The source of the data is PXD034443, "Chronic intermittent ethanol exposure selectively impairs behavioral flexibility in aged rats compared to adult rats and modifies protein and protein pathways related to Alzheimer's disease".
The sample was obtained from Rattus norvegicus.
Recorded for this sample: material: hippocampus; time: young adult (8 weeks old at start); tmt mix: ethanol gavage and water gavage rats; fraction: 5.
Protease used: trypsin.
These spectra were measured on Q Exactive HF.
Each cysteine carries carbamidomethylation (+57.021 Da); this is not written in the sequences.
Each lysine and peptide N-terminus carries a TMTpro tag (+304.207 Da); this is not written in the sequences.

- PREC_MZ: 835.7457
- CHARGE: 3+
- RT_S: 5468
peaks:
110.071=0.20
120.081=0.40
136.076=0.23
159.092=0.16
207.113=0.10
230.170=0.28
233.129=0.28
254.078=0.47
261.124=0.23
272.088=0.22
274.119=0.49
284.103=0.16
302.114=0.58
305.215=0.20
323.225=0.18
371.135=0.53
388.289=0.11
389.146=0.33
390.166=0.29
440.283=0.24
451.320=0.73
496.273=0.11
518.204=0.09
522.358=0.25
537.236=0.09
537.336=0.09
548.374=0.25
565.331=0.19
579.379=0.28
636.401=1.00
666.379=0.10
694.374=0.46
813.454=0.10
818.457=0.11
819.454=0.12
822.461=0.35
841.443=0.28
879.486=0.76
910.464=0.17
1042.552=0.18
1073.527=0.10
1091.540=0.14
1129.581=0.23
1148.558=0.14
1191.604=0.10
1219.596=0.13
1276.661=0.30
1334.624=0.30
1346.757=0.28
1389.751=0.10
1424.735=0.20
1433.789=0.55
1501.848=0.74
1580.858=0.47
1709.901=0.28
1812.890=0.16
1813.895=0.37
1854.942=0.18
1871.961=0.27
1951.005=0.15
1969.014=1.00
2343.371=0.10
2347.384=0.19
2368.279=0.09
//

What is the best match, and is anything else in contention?
DWSFPYEFSYGADGGAK - confident, 99%

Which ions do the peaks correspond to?
636.401  y4
879.486  y7
451.320  y1
120.081  immonium F
822.461  y6
1276.661  y10
390.166  internal PYE
579.379  y3
522.358  y2
136.076  immonium Y
1129.581  y9
305.215  tag ion
1042.552  y8
159.092  immonium W
1812.890  y14
537.236  internal FPYE